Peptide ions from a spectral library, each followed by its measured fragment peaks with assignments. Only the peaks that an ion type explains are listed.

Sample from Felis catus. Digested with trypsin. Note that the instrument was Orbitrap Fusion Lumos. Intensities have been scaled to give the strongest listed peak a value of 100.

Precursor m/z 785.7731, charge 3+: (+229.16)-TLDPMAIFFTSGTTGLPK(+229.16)
104.052, 3 [imm. M]
120.080, 23 [imm. F]
221.127, 1 [int FT-CO]
230.169, 8 [tag ion]
231.112, 2 [int FT-H2O]
237.167, 1 [y2^2+]
249.122, 2 [int FT]
261.159, 1 [int IF]
267.148, 3 [int FF-CO]
295.143, 3 [int FF]
300.136, 2 [int PMA]
331.217, 2 [b1]
376.275, 8 [y1]
378.180, 3 [int FFT-H2O]
396.191, 2 [int FFT]
444.301, 2 [b2]
473.327, 100 [y2]
559.327, 35 [b3]
586.411, 6 [y3]
643.432, 20 [y4]
656.380, 11 [b4]
744.479, 10 [y5]
759.424, 2 [a5]
787.420, 16 [b5]
830.461, 5 [a6]
845.526, 5 [y6]
858.456, 65 [b6]
884.538, 3 [y7-H2O]
902.548, 7 [y7]
943.544, 4 [a7]
971.540, 45 [b7]
989.579, 5 [y8]
1072.615, 2 [y9-H2O]
1090.622, 5 [y9]
1118.607, 20 [b8]
1219.682, 1 [y10-H2O]
1237.686, 2 [y10]
1265.675, 5 [b9]
1348.714, 1 [b10-H2O]
1366.727, 2 [b10]
Posterior probability: 99%